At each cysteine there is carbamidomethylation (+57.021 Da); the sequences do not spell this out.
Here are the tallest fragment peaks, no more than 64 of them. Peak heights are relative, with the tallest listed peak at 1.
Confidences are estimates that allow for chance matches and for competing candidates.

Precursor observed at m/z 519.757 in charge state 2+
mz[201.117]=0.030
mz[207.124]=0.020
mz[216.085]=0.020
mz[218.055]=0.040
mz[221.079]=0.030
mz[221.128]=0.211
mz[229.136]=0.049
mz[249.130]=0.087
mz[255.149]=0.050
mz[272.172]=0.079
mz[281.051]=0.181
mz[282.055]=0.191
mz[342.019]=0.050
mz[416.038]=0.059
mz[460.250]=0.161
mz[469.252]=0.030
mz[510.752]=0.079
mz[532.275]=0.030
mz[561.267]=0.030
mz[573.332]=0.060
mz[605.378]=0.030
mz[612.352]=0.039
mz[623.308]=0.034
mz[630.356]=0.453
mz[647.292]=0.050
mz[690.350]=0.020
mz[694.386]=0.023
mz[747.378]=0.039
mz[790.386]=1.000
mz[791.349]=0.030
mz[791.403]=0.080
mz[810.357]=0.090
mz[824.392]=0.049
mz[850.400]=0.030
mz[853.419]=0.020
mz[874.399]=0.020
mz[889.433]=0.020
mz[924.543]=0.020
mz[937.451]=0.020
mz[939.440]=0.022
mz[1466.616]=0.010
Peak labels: [(272.172, "y2+ +PR"), (460.250, "y4+ +ST"), (573.332, "y5+ +L"), (630.356, "y6+ +G"), (790.386, "y7+ +C"), (937.451, "y8+ +F"), (612.352, "y6-H2O+"), (221.128, "a2+"), (510.752, "p-H2O++")]
Proposed peptide: TFCGLSTPR
Conf.: almost certain
Calculated monoisotopic mass: 1037.4964 Da | Matched intensity: 59% | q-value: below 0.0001 | Residues the ladder does not order: S6-T7, P8-R9

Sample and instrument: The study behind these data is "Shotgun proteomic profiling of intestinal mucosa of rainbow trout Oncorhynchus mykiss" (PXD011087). Species of origin: Oncorhynchus mykiss. Experimental condition: material: posterior intestinal mucosa; treatment: Yersinia ruckeri biotype 1 (CSF007-82) bath exposure; time: 3 days post exposure; extract: FASP tryptic digest. Digestion protease: trypsin. Instrument: TripleTOF 5600.